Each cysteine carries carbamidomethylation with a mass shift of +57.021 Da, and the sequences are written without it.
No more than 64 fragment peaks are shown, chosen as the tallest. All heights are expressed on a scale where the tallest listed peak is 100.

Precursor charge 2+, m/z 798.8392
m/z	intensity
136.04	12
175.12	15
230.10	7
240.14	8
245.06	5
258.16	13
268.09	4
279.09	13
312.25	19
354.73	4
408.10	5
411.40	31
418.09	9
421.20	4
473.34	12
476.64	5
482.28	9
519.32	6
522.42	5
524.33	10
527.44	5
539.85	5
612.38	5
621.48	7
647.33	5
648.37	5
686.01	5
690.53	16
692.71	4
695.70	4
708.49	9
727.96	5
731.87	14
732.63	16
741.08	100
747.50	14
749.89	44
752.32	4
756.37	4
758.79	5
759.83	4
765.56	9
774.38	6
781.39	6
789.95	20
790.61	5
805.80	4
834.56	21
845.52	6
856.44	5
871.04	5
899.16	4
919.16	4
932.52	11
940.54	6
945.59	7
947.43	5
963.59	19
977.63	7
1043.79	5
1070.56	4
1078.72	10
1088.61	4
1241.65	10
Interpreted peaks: 175.12 -> y1; 312.25 -> y2; 411.40 -> y3; 524.33 -> y4; 708.49 -> y6; 354.73 -> y6^2+; 765.56 -> y7; 932.52 -> y8; 258.16 -> b2; 421.20 -> b3; 690.53 -> y6-18; 747.50 -> y7-18; 834.56 -> y8-98; 418.09 -> y8-98^2+; 963.59 -> y9-98; 482.28 -> y9-98^2+; 1078.72 -> y10-98; 539.85 -> y10-98^2+; 1241.65 -> y11-98; 621.48 -> y11-98^2+; 686.01 -> y12-98^2+; 240.14 -> b2-18; 519.32 -> b4-17; 647.33 -> b5-18; 1088.61 -> b10-98; 230.10 -> a2; 749.89 -> p-98^2+; 789.95 -> p-18^2+; 136.04 -> imm Y
Potential peptides: {"QEYDES[Phospho]GPSIVHR": "75%", "QEYDESGPS[Phospho]IVHR": "25%"}
Positional isomers that this scan does not fully resolve.
Neutral mass: 1595.664 Da

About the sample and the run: Derived from Homo sapiens. Experimental condition: material: fresh frozen brain tissue; clinical group: glioblastoma multiforme. Measured on Orbitrap Fusion Lumos. Fragments were measured at unit resolution, so match them within 0.5 m/z.